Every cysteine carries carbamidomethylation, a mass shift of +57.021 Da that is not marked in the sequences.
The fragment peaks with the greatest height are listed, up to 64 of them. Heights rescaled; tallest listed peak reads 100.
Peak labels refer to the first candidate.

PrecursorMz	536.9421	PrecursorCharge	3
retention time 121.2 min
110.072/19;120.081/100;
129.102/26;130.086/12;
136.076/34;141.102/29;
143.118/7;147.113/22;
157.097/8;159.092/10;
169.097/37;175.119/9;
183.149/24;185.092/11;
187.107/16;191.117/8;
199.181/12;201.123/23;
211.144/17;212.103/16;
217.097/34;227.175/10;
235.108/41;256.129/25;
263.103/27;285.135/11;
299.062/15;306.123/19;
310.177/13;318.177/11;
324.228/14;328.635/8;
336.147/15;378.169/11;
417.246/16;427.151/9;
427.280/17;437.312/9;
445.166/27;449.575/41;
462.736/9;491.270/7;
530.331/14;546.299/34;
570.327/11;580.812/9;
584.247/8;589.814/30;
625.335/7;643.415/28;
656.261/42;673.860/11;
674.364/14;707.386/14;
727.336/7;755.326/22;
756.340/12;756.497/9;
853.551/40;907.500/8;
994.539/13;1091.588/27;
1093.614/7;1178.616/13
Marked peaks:
H immonium	110.07
F immonium	120.08
y1-H2O+	129.10
y1-NH3+	130.09
Y immonium	136.08
y1+	147.11
a2+	235.11
PAS internal	256.13
b2+	263.10
y2+	310.18
y12+++	449.58
y9++	546.30
y4+	570.33
y10-H2O++	580.81
y10++	589.81
y11++	625.34
y12++	673.86
y12++ 13C	674.36
y5+	707.39
y7+	907.50
y8+	994.54
y9+	1091.59
y10+	1178.62
Best hit: FDPASPSSLHFLYK [secure]
Modified residues: none; Chemical formula: C77H109N17O21; Matched intensity: 46%; Protein match: Peroxisome assembly protein 26 (PEX26, Q7Z412); Protein's organism: Homo sapiens; Order taken from the database: F1-D2, S8-L9, F11-L12

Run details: The specimen is from Homo sapiens. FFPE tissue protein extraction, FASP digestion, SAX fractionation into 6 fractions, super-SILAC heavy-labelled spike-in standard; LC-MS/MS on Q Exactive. Experimental condition: material: prostate tissue, FFPE radical prostatectomy; extract: whole cell protein extract, FASP digest; method: super-SILAC spike-in, SAX fractionation, Q Exactive. Proteins were proteolysed with trypsin. Dissociation method: HCD.